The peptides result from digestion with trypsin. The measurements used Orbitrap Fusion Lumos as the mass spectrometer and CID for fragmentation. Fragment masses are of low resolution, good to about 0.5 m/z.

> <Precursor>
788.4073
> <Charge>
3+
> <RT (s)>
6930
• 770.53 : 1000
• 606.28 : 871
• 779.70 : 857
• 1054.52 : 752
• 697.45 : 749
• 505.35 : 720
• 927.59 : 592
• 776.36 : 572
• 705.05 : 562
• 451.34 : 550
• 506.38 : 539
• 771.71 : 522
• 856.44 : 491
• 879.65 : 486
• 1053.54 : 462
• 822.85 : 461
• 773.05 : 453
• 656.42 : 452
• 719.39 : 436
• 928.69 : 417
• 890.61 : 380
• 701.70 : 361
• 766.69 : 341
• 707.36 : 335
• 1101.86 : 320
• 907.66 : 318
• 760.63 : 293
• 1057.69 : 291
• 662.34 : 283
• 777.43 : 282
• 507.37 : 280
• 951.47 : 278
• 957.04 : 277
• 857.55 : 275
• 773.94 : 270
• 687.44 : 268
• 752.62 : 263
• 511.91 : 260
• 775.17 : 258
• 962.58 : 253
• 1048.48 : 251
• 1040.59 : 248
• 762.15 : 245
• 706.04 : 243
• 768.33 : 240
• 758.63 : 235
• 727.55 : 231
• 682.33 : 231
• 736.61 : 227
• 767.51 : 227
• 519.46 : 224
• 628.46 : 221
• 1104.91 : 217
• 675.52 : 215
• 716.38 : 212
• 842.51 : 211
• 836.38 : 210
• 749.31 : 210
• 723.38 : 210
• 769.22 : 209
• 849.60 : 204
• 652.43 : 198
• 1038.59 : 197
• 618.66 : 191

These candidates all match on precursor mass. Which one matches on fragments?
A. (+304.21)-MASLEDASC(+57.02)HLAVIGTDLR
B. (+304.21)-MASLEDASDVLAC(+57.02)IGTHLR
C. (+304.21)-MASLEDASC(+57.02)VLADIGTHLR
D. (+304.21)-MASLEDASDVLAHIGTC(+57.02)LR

Choice D ((+304.21)-MASLEDASDVLAHIGTC(+57.02)LR). b and y ions matched to peaks: 8 for A, 9 for B, 6 for C and 13 for D.

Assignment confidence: confident
Fragment annotation: 511.91 y9-H2O^2+ or b7^2+ | 606.28 y5 | 662.34 b10^2+ or y12-H2O^2+ | 707.36 b4 or y13^2+ | 719.39 y6 | 822.85 b13^2+ | 836.38 b5 | 856.44 y7 | 857.55 y7 iso1 | 879.65 b14^2+ | 927.59 y8 | 928.69 y8 iso1 | 951.47 b6 | 1038.59 b17^2+ | 1040.59 y9